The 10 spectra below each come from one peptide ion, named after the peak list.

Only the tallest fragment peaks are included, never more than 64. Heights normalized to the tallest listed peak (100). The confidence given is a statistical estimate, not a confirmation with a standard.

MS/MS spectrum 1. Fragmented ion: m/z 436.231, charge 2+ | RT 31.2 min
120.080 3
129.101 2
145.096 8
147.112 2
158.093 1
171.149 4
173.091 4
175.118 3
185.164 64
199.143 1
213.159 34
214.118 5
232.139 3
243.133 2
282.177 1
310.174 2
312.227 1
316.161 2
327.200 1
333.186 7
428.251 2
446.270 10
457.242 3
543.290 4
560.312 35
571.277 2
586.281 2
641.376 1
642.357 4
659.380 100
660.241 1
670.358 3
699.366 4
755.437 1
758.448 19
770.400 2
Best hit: TAIEFYK
Confidence: high
Monoisotopic mass: 870.4487 Da; Organism: Caenorhabditis elegans; Precursor neutral mass: 870.447 Da
Assignments:
mz,ion
147.112,y1
310.174,y2
457.242,y3
586.281,y4
699.366,y5
770.400,y6
173.091,b2
129.101,y1-18
145.096,a2
120.080,immonium F

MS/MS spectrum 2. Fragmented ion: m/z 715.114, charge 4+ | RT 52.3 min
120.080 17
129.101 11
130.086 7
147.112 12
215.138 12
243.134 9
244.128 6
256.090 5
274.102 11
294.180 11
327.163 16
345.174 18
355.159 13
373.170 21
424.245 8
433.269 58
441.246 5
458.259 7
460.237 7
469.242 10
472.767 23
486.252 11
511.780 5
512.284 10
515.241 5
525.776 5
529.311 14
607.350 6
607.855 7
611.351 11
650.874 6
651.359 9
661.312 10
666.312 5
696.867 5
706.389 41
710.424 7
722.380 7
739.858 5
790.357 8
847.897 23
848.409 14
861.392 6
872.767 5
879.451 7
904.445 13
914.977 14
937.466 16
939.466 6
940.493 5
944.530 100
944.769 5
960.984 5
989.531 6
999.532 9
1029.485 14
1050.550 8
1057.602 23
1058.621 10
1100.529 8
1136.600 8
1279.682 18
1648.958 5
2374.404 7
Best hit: LESAHALSQLLSELHQAPAAEEEQQK
Confidence: high
Monoisotopic mass: 2856.4254 Da; Organism: Caenorhabditis elegans; Precursor neutral mass: 2856.427 Da
Assignments:
mz,ion
147.112,y1
661.312,y5
790.357,y6
861.392,y7
1029.485,y9
515.241,y9^2+
1100.529,y10
739.858,y13^2+
847.897,y15^2+
904.445,y16^2+
960.984,y17^2+
243.134,b2
722.380,b7
937.466,b9
469.242,b9^2+
1050.550,b10
525.776,b10^2+
879.451,b16^2+
914.977,b17^2+
129.101,y1-18
130.086,y1-17
460.237,b9-18^2+
215.138,a2

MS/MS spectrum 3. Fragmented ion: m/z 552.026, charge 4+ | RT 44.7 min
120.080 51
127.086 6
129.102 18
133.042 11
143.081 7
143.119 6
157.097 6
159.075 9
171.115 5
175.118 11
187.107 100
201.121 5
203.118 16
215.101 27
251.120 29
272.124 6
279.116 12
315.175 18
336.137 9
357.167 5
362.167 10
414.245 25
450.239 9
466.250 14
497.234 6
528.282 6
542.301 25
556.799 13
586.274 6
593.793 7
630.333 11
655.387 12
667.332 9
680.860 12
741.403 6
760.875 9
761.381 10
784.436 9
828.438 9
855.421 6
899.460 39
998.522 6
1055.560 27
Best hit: ASGLDAAVC[Carbamidomethyl]TFGGVASFKPGHR
Confidence: very high
Monoisotopic mass: 2204.0797 Da; Organism: Caenorhabditis elegans; Precursor neutral mass: 2204.075 Da
Assignments:
mz,ion
175.118,y1
466.250,y4
741.403,y6
828.438,y7
450.239,y8^2+
1055.560,y10
528.282,y10^2+
556.799,y11^2+
630.333,y12^2+
680.860,y13^2+
760.875,y14^2+
159.075,b2
586.274,b7
497.234,b6-18
667.332,b8-18
120.080,immonium F
133.042,immonium C(cam)
761.381,y14^2+ M+1

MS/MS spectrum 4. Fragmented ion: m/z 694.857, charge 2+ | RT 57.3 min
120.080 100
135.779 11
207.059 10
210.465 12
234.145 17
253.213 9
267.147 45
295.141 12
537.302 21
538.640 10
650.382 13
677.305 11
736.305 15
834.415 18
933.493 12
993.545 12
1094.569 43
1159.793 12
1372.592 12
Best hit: FFTDEVIGFVSK
Confidence: high
Monoisotopic mass: 1387.7024 Da; Organism: Caenorhabditis elegans; Precursor neutral mass: 1387.699 Da
Assignments:
mz,ion
234.145,y2
537.302,y5
650.382,y6
993.545,y9
1094.569,y10
295.141,b2
834.415,b7-18
267.147,a2
120.080,immonium F

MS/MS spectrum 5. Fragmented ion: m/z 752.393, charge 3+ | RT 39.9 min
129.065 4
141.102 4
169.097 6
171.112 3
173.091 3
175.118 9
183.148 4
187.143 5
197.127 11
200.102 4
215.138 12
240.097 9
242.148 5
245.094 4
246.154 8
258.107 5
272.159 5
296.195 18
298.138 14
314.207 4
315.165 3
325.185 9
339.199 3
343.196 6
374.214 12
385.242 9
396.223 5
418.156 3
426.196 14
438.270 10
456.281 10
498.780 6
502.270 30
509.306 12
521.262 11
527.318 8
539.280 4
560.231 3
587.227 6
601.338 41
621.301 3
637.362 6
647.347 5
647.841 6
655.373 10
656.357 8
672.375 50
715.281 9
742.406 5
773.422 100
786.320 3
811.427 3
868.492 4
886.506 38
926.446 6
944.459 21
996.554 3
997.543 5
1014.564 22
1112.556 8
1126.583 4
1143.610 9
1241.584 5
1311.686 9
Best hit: LTVAAAQSSDPAEQLTAVQQAR
Confidence: very high
Monoisotopic mass: 2254.1553 Da; Organism: Caenorhabditis elegans; Precursor neutral mass: 2254.157 Da
Assignments:
mz,ion
175.118,y1
246.154,y2
374.214,y3
502.270,y4
601.338,y5
672.375,y6
773.422,y7
886.506,y8
1014.564,y9
1143.610,y10
1311.686,y12
656.357,y12^2+
215.138,b2
314.207,b3
385.242,b4
456.281,b5
527.318,b6
655.373,b7
742.406,b8
944.459,b10
1112.556,b12
1241.584,b13
868.492,y8-18
996.554,y9-18
997.543,y9-17
498.780,y9-18^2+
1126.583,y10-17
647.347,y12-18^2+
647.841,y12-17^2+
197.127,b2-18
296.195,b3-18
438.270,b5-18
509.306,b6-18
637.362,b7-18
811.427,b9-18
926.446,b10-18
187.143,a2
141.102,internal PA-28
169.097,internal PA
171.112,internal VA
173.091,internal TA
200.102,internal AQ
240.097,internal EQ-18
242.148,internal QL
258.107,internal EQ
272.159,internal TVA
298.138,internal PAE
325.185,internal QLT-18
343.196,internal QLT
418.156,internal QSSD
426.196,internal PAEQ
539.280,internal PAEQL

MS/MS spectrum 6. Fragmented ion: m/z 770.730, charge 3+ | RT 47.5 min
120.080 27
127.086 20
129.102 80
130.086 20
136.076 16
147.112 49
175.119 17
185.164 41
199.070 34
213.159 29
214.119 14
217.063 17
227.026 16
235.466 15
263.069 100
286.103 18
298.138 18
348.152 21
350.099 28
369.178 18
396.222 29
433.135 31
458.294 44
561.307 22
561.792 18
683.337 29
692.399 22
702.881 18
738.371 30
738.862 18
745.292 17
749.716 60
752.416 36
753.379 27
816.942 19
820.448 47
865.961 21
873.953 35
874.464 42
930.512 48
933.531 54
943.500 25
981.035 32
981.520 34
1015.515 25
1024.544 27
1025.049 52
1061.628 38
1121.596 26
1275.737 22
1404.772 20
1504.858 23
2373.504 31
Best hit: M[Oxidation]DSTLNEVEDVKIQSFPTIK
Confidence: high
Monoisotopic mass: 2309.1461 Da; Organism: Caenorhabditis elegans; Precursor neutral mass: 2309.168 Da
Assignments:
mz,ion
147.112,y1
458.294,y4
692.399,y6
820.448,y7
933.531,y8
1061.628,y9
1275.737,y11
1404.772,y12
702.881,y12^2+
752.416,y13^2+
816.942,y14^2+
873.953,y15^2+
930.512,y16^2+
981.035,y17^2+
1024.544,y18^2+
263.069,b2
350.099,b3
129.102,y1-18
130.086,y1-17
199.070,b2-64
286.103,b3-64
433.135,b4-18
120.080,immonium F
1025.049,y18^2+ M+1

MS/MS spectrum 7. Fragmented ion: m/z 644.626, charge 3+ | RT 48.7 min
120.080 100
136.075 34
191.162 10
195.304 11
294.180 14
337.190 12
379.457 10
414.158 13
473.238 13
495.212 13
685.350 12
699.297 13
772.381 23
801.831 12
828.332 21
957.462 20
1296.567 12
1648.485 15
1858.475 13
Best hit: NPDSVADEFGQSDLYFK
Confidence: high
Monoisotopic mass: 1930.8585 Da; Organism: Caenorhabditis elegans; Precursor neutral mass: 1930.856 Da
Assignments:
mz,ion
294.180,y2
685.350,y5
772.381,y6
957.462,y8
414.158,b4
699.297,b7
828.332,b8
495.212,b5-18
120.080,immonium F
136.075,immonium Y

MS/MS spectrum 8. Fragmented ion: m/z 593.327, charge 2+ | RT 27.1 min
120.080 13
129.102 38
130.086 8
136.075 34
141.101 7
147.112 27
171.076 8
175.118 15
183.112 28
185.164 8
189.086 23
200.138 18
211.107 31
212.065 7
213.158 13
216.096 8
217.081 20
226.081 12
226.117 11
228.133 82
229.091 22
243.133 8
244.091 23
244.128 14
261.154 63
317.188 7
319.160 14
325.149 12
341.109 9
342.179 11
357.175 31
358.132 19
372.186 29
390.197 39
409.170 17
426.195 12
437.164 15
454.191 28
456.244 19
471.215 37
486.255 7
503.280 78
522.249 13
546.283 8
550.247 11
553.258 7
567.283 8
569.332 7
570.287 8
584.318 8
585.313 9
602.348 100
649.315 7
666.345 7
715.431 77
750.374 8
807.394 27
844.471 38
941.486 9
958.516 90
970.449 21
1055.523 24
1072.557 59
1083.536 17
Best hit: INNEIVLENK
Confidence: very high
Monoisotopic mass: 1184.6401 Da; Organism: Caenorhabditis elegans; Precursor neutral mass: 1184.639 Da
Assignments:
mz,ion
147.112,y1
261.154,y2
390.197,y3
503.280,y4
602.348,y5
715.431,y6
844.471,y7
958.516,y8
1072.557,y9
228.133,b2
342.179,b3
471.215,b4
129.102,y1-18
130.086,y1-17
244.128,y2-17
372.186,y3-18
486.255,y4-17
941.486,y8-17
1055.523,y9-17
211.107,b2-17
325.149,b3-17
454.191,b4-17
666.345,b6-17
200.138,a2
584.318,precursor-18^2+
185.164,internal IV-28
213.158,internal IV
216.096,internal NE-28
226.081,internal NE-18
229.091,internal NN
243.133,internal EI
244.091,internal NE
357.175,internal NEI
358.132,internal NNE
456.244,internal NEIV

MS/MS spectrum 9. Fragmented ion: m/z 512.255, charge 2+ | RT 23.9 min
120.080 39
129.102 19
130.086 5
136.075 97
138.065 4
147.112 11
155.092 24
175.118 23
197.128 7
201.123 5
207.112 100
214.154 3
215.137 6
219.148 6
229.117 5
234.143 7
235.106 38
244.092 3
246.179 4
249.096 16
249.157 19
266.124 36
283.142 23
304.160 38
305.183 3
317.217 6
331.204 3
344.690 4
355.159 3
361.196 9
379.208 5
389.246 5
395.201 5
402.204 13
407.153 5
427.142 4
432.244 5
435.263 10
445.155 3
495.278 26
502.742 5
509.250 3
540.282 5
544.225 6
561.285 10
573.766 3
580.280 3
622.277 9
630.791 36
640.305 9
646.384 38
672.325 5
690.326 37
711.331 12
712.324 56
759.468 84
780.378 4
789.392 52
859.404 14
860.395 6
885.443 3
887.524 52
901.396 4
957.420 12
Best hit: SFVEEDAVK
Confidence: very high
Monoisotopic mass: 1022.4920 Da; Organism: Caenorhabditis elegans; Precursor neutral mass: 1022.495 Da
Assignments:
mz,ion
147.112,y1
246.179,y2
317.217,y3
432.244,y4
561.285,y5
690.326,y6
789.392,y7
395.201,y7^2+
235.106,b2
129.102,y1-18
130.086,y1-17
207.112,a2
445.155,internal EEDA
120.080,immonium F

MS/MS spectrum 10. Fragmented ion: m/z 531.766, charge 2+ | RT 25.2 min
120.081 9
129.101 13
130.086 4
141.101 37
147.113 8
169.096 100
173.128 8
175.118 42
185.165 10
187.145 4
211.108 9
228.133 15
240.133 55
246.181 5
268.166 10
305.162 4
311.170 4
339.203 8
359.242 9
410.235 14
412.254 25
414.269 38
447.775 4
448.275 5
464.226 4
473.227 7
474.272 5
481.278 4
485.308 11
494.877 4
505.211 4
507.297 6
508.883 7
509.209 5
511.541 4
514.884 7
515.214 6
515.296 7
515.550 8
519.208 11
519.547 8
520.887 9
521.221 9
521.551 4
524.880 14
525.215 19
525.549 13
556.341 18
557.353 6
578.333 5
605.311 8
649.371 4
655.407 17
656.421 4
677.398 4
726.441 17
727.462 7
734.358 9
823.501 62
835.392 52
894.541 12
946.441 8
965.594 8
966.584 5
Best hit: VQTEMDALR
Confidence: very high
Monoisotopic mass: 1061.5175 Da; Organism: Caenorhabditis elegans; Precursor neutral mass: 1061.517 Da
Assignments:
mz,ion
175.118,y1
359.242,y3
474.272,y4
605.311,y5
734.358,y6
835.392,y7
228.133,b2
946.441,y8-17
473.227,y8-18^2+
211.108,b2-17
311.170,b3-18

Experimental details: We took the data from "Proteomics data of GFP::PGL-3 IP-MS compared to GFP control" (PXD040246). In terms of species, the sample is from Caenorhabditis elegans. Immunoprecipitation-mass spectrometry was used to identify protein components of PGL granules in heat-stressed Caenorhabditis elegans embryos. GFP::PGL-3 was pulled down with GFP-Trap beads from extracts of embryos grown at 26 °C and compared with a GFP-only control pull-down. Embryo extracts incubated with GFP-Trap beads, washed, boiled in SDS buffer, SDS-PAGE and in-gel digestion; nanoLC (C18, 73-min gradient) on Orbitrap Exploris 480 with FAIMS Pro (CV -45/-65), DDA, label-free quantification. The sample: material: embryos; treatment: heat stress (26 °C); extract: GFP-Trap immunoprecipitation. Digestion protease: trypsin. The fragmentation method was HCD, and the measurements were made on Orbitrap Exploris 480.